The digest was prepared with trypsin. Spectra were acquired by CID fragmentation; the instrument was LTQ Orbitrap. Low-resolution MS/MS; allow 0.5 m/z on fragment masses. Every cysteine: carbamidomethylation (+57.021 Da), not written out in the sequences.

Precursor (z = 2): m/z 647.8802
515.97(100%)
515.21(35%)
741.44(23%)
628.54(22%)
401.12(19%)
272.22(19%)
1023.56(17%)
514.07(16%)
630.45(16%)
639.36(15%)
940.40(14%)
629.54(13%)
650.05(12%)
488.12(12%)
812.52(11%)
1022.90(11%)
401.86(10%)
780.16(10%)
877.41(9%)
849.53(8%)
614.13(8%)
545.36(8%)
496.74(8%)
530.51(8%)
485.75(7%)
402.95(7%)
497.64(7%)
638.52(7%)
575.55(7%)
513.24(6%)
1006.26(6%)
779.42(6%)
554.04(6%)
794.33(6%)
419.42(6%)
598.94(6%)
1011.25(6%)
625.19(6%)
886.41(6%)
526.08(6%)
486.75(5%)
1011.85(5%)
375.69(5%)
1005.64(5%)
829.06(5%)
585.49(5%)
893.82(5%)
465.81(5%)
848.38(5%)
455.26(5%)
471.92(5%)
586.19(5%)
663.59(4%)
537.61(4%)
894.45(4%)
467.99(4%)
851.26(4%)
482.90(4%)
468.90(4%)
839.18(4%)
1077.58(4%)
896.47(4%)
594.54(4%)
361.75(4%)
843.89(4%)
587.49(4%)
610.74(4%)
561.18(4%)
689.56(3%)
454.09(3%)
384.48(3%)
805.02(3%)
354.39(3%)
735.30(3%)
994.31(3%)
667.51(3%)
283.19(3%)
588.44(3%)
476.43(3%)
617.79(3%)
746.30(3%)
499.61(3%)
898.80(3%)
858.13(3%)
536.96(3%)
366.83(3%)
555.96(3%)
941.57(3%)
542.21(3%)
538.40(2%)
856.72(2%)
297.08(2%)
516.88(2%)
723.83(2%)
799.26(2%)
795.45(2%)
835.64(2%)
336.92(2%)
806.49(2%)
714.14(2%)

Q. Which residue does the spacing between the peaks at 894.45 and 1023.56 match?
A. Spacing 129.11 -> glutamate (E), residue mass 129.04.

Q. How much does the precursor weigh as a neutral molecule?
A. 1293.746 Da [(m/z − 1.00728) × 2].

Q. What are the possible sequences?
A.
1) LGIAQALLNEPR, probability 0.99

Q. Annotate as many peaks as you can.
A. {"y2": 272.22, "y3": 401.12, "y4": 515.21, "y5": 628.54, "y6": 741.44, "y7": 812.52, "y8": 940.40, "b7": 667.51, "b9": 894.45, "b10": 1023.56, "b9-NH3": 877.41, "b10-H2O": 1005.64, "a5": 455.26, "y8 13C": 941.57}